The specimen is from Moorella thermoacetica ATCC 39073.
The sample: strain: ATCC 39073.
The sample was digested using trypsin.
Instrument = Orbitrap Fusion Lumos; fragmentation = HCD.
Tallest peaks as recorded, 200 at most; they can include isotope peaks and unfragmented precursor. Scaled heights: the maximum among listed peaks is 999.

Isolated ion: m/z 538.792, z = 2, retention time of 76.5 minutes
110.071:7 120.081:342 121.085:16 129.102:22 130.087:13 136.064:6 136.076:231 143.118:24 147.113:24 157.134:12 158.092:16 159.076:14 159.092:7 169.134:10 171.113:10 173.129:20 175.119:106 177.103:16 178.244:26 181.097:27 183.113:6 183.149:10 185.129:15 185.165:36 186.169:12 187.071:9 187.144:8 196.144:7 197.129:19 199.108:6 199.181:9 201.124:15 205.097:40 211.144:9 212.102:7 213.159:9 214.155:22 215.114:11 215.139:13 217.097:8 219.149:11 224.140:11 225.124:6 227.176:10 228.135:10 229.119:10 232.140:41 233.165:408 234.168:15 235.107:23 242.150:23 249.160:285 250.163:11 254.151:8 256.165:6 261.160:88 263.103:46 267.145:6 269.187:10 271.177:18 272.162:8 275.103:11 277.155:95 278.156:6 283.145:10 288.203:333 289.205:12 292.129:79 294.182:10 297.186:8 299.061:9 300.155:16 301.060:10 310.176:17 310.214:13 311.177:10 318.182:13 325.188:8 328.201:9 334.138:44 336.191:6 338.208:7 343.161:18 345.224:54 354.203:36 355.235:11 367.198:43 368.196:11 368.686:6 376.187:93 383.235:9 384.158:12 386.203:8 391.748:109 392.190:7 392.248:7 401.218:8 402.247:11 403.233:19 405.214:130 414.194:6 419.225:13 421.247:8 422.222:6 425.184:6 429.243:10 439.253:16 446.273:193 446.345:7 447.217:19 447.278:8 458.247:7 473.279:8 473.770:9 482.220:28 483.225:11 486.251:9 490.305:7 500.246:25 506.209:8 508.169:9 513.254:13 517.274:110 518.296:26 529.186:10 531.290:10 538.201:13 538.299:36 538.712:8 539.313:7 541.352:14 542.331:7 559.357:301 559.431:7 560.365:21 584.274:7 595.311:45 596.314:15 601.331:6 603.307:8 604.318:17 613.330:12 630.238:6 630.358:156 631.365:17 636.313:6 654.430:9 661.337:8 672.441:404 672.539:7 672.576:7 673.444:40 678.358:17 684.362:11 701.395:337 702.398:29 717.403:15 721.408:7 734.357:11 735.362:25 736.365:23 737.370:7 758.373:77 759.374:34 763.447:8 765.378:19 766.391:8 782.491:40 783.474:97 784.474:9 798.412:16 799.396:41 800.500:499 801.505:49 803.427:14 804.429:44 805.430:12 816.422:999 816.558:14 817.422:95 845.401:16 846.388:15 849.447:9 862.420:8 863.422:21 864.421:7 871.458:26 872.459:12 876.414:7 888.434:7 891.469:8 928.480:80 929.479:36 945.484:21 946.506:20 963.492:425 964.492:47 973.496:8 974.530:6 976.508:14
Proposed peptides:
1. IFDALNDLR [99%]
Modified residues: none
Theoretical neutral mass: 1075.5662 Da
Bonds covered: 8 of 8
Observed mass: 1075.569 Da
Fragment ions: 175.119 -> y1 +R, 288.203 -> y2 +L, 403.233 -> y3 +D, 517.274 -> y4 +N, 630.358 -> y5 +L, 701.395 -> y6 +A, 816.422 -> y7 +D, 963.492 -> y8 +F, 261.160 -> b2 +IF, 376.187 -> b3 +D, 158.092 -> y1-NH3, 271.177 -> y2-NH3, 386.203 -> y3-NH3, 500.246 -> y4-NH3, 613.330 -> y5-NH3, 684.362 -> y6-NH3, 798.412 -> y7-H2O, 799.396 -> y7-NH3, 945.484 -> y8-H2O, 233.165 -> a2, 157.134 -> int AL-CO, 159.076 -> int DA-CO, 185.129 -> int AL, 187.071 -> int DA, 201.124 -> int DL-CO, 228.135 -> int LN, 229.119 -> int DL, 235.107 -> int FD-CO, 263.103 -> int FD, 300.155 -> int DAL, 334.138 -> int FDA, 343.161 -> int LND, 120.081 -> F immonium, 121.085 -> F immonium isotope, 234.168 -> a2 isotope, 289.205 -> y2 isotope, 631.365 -> y5 isotope, 702.398 -> y6 isotope, 817.422 -> y7 isotope, 964.492 -> y8 isotope
Likely also present: FGLYLDGYK (2+, m/z 538.27): 147.113 -> y1, 205.097 -> b2, 310.176 -> y2, 318.182 -> b3, 367.198 -> y3, 595.311 -> y5, 758.373 -> y6, 871.458 -> y7, 928.480 -> y8